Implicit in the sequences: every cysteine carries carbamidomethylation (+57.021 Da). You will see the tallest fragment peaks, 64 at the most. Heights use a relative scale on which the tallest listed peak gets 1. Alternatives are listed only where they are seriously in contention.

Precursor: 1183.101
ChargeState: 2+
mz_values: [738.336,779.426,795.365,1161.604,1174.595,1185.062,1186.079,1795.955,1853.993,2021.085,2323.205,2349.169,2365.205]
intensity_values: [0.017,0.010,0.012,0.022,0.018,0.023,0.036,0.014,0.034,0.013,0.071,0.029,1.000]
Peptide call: GETGPAGPAGPVGPVGARGPAGPQ[+0.9840]GPR
Reliability: 25%
Other candidates: GETGPAGPAGPVGPVGAR[+0.9840]GPAGPQGPR, probability 5%; anything else, probability 70%
Too few site-determining ions to place the modification firmly.
Measured neutral mass: 2364.187 Da
Matched peaks for the first candidate: [(2365.205, "precursor"), (1174.595, "precursor-NH3^2"), (738.336, "b9"), (1795.955, "y20"), (2021.085, "y23"), (795.365, "b10")]

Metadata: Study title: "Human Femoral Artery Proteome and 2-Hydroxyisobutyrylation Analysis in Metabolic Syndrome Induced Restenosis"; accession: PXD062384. The sample was obtained from Homo sapiens. The protein sample was treated with trypsin for digestion. The mass spectrometer used for acquisition was timsTOF Pro. Charge deconvolution was applied to those fragments whose charge was readable.